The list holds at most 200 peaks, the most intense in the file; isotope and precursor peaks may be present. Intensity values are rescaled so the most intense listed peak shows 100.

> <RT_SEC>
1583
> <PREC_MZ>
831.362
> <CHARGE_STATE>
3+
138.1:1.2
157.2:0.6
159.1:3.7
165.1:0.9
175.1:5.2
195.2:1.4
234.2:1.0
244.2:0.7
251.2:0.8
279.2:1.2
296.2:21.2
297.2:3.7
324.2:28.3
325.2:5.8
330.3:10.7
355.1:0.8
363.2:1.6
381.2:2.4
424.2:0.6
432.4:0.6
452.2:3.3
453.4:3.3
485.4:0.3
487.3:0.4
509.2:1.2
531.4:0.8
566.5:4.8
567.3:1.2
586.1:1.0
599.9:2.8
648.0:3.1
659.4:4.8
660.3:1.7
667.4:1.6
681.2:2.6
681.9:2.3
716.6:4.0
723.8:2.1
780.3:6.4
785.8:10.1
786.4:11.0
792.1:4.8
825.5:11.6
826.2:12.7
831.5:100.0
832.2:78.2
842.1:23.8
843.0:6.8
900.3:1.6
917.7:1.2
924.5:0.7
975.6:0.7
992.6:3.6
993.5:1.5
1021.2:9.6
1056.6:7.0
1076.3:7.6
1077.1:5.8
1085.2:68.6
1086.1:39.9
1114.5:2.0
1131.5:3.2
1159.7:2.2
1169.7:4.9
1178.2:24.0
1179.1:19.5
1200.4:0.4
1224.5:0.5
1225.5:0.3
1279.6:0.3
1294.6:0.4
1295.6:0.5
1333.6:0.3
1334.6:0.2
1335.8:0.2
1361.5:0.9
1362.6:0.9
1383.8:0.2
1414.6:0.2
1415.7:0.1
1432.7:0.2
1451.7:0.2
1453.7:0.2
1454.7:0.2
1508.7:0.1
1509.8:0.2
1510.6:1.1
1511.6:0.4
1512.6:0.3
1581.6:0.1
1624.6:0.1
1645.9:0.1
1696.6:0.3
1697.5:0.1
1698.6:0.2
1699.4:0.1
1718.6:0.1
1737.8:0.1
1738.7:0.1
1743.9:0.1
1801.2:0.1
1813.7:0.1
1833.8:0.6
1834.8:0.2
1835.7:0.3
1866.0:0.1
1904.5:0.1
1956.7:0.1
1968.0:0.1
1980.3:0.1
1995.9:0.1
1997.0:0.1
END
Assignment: HWGAGWDGGHHYPEMDARQER 99%
Chemical formula: C108H146N36O32S | Calculated mass: 2491.0625 Da | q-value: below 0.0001 | Source protein: Cdc42 effector protein 1 (CDC42EP1, Q00587) | Location: 320-340 | Organism: Homo sapiens | Observed mass: 2491.064 Da | Order not shown by the fragments: W6-D7, G8-H10, P13-D16, A17-E20
Explained peaks: 1085.2 = y19^2+, 324.2 = b2, 1178.2 = y20^2+, 842.1 = y14^2+, 296.2 = a2, 825.5 = precursor-H2O^3+, 330.3 = y5^2+, 785.8 = y20^3+ or b14-H2O^2+, 1021.2 = y17^2+, 1056.6 = y18^2+, 175.1 = y1, 659.4 = y5, 566.5 = y9^2+, 716.6 = y11^2+, 159.1 = immonium W, 992.6 = y16^2+, 452.2 = b4, 1131.5 = y9, 648.0 = y10^2+, 381.2 = b3, 1159.7 = b20^2+, 723.8 = y19^3+, 1114.5 = y9-NH3, 660.3 = y5 13C, 363.2 = b3-H2O, 667.4 = a6

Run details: Taxonomy: Homo sapiens. enzyme=trypsin. Which instrument and fragmentation? Orbitrap Fusion and HCD. The fragment scans are low resolution (about ±0.5 m/z).